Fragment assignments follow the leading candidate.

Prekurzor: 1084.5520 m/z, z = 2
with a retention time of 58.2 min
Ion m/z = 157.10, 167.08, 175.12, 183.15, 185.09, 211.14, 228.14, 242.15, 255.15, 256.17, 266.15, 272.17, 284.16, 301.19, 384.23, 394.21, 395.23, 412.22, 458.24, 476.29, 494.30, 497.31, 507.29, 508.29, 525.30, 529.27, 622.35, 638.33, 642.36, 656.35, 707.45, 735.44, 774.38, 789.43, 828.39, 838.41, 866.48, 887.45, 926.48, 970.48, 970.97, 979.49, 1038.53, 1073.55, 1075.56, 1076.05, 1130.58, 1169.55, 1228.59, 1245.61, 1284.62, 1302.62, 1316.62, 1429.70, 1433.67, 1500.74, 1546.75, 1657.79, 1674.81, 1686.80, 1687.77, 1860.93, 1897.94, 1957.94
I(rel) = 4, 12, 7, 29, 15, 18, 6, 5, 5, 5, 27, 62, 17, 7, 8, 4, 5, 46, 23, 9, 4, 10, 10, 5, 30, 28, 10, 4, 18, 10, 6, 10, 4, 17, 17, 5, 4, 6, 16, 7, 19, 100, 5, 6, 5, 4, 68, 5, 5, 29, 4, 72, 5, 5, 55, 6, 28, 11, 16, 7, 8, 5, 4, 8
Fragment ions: 175.12 (y(1)) | 272.17 (y(2)) | 458.24 (y(4)) | 529.27 (y(5)) | 642.36 (y(6)) | 789.43 (y(7)) | 926.48 (y(8)) | 1073.55 (y(9)) | 1130.58 (y(10)) | 1245.61 (y(11)) | 1302.62 (y(12)) | 1433.67 (y(13)) | 1546.75 (y(14)) | 1674.81 (y(15)) | 887.45 (y(16)^2+) | 979.49 (y(18)^2+) | 211.14 (b(2)) | 395.23 (b(4)) | 494.30 (b(5)) | 622.35 (b(6)) | 735.44 (b(7)) | 866.48 (b(8)) | 1038.53 (b(10)) | 255.15 (y(2)-NH3) | 1284.62 (y(12)-H2O) | 1657.79 (y(15)-NH3) | 970.48 (y(18)-H2O^2+) | 970.97 (y(18)-NH3^2+) | 476.29 (b(5)-H2O) | 183.15 (a(2)) | 707.45 (a(7)) | 157.10 (internal PS-CO) | 167.08 (internal PS-H2O) | 185.09 (internal PS) | 228.14 (internal VQ) | 242.15 (internal QL) | 266.15 (internal PSV-H2O) | 284.16 (internal PSV) | 412.22 (internal PSVQ) | 525.30 (internal PSVQL) | 656.35 (internal PSVQLM)
Rank 1: PIPSVQLMGN(deam)GFHFLAGEPR (prob. 0.99)
Chemical formula: C99H150N26O27S | Precursor mass error: +0.5 ppm | Explained intensity: 86% | Taxon: Homo sapiens | Stretches of unproven order: P1-I2, P3-S4, G17-E18

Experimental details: Organism: Homo sapiens. The fragments were produced by HCD.